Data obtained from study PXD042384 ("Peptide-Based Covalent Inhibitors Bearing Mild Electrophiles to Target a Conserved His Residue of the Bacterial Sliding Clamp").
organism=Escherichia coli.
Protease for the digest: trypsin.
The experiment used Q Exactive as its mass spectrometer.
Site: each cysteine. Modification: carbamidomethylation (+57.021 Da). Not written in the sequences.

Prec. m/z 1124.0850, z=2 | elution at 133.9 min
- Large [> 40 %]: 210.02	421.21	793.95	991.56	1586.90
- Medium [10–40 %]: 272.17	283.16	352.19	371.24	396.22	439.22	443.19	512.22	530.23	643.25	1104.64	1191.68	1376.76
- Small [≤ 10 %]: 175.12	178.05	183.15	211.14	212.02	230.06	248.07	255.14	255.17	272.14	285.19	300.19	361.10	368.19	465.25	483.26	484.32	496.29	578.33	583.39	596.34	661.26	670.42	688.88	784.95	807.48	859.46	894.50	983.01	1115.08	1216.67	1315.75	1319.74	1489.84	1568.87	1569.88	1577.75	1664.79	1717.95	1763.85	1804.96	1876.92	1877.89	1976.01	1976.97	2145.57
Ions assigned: -
Candidate: unidentified